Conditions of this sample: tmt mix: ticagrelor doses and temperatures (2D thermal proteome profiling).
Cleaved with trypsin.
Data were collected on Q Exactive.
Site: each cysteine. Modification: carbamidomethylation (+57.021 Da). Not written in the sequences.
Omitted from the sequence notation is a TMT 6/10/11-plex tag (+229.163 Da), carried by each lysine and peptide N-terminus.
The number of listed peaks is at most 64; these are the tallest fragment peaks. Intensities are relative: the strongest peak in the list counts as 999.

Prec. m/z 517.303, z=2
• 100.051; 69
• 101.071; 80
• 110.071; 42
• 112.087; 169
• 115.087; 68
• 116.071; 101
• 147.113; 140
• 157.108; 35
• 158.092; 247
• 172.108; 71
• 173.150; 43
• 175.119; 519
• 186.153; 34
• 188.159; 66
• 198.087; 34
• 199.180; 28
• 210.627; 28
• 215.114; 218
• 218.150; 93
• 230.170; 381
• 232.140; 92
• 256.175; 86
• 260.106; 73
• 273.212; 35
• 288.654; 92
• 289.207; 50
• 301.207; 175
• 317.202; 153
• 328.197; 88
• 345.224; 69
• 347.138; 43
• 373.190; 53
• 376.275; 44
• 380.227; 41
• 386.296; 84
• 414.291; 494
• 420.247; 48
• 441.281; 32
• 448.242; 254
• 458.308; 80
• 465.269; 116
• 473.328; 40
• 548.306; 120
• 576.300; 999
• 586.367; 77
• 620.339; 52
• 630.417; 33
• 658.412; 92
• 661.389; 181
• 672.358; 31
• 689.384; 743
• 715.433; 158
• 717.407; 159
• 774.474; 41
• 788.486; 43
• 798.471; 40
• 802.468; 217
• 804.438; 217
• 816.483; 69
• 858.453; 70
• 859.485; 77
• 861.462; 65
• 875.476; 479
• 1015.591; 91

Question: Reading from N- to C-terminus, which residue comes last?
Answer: Residue: arginine (R).

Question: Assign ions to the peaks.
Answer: {"b3": 576.300, "b4": 689.384, "y1": 175.119, "intact tag": 230.170, "b2": 448.242, "y1-NH3": 158.092, "y2-NH3": 215.114, "b5": 802.468, "a4": 661.389, "R-NH3 immonium": 112.087, "y6": 717.407, "b1": 317.202, "a3": 548.306, "y2": 232.140, "y3-NH3": 328.197, "y4": 458.308, "Q immonium": 101.071, "y5": 586.367, "b6": 859.485, "int(MQ)": 260.106, "y3": 345.224, "int(MQL)": 373.190, "a1": 289.207, "a2": 420.247, "a5": 774.474, "y1-H2O": 157.108, "y4-NH3": 441.281, "b4-NH3": 672.358}

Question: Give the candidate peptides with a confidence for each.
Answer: SMQLLGR [99%]

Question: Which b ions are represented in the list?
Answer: b1, b2, b3, b4, b5 and b6.

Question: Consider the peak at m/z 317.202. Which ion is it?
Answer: m/z 317.202 = b1; the first residue (S), charge 1+.

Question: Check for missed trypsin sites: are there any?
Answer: Missed sites: 0.

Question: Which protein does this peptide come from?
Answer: Cytosolic protein containing multiple CBS domains (AS572_09580, A0A162FEW9), residues 304 to 310; the same sequence is also encoded elsewhere (other genes: 7).